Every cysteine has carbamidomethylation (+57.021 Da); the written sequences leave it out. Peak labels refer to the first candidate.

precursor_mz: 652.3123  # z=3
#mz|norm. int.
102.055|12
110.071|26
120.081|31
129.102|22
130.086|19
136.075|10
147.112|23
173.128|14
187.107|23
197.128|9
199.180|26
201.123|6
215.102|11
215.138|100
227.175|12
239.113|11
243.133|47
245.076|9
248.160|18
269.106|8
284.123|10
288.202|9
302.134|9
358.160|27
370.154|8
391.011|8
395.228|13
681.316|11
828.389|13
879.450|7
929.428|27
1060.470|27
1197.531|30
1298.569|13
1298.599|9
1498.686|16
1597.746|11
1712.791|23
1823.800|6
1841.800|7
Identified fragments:
| m/z | ion |
|---|---|
| 147.112 | y1 +K |
| 248.160 | y2 +T |
| 395.228 | y3 +F |
| 681.316 | y6 +GND |
| 828.389 | y7 +F |
| 929.428 | y8 +T |
| 1060.470 | y9 +M |
| 1197.531 | y10 +H |
| 1298.569 | y11 +T |
| 1498.686 | y13 +SI |
| 1597.746 | y14 +V |
| 1712.791 | y15 +D |
| 243.133 | b2 +LE |
| 358.160 | b3 +D |
| 129.102 | y1-H2O |
| 130.086 | y1-NH3 |
| 1823.800 | y16-H2O |
| 215.138 | a2 |
| 173.128 | SI-CO internal |
| 187.107 | VS internal |
| 201.123 | SI internal |
| 215.102 | DV internal |
| 239.113 | TH internal |
| 245.076 | ED internal |
| 269.106 | HM internal |
| 284.123 | DVS-H2O internal |
| 302.134 | DVS internal |
| 370.154 | THM internal |
| 102.055 | imm(E) |
| 110.071 | imm(H) |
| 120.081 | imm(F) |
Peptide: LEDVSITHMTFGNDFTK [99%]
Formula: C86H131N21O29S | Precursor error: +0.4 ppm | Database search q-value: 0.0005 | From protein: Prohibitin (DASC09_041510, A0AAV5QQI2) | Position in protein: 164-180 | Precursor neutral mass: 1953.915 Da | Stretches of unproven order: L1-E2, S5-I6, G12-D14

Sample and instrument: The protease here was trypsin. The mass spectrometer used for acquisition was Q Exactive. Processing: isotope clusters collapsed and converted to charge 1; other peaks left as measured.